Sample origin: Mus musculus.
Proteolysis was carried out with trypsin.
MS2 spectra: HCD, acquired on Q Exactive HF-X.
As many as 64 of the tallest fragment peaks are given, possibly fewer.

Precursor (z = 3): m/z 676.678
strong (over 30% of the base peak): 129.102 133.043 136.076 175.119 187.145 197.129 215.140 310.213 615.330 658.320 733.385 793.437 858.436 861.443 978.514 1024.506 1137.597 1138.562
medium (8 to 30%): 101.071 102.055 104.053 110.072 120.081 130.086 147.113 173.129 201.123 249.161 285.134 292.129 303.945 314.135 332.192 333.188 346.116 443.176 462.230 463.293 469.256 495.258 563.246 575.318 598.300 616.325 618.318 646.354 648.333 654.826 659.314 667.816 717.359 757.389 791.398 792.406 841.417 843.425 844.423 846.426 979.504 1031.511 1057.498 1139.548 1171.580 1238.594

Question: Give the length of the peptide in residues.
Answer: Peptide length = 17 residues.

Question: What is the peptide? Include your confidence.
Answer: KC[Carbamidomethyl]NLVPTDEITVYYNAK
Match confidence: 0.99
Competing matches: -

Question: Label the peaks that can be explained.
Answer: 102.055 [imm E], 129.102 [y(1)-H2O+], 130.086 [y(1)-NH3+], 133.043 [imm C(cam)], 136.076 [imm Y], 147.113 [y(1)+], 201.123 [y(2)-NH3+], 310.213 [int LVP], 314.135 [int PTD], 332.192 [y(3)+], 443.176 [int PTDE], 495.258 [y(4)+], 598.300 [b(5)-NH3+], 615.330 [b(5)+], 658.320 [y(5)+], 757.389 [y(6)+], 841.417 [y(7)-NH3+], 858.436 [y(7)+], 861.443 [y(15)-H2O++], 1057.498 [b(9)+]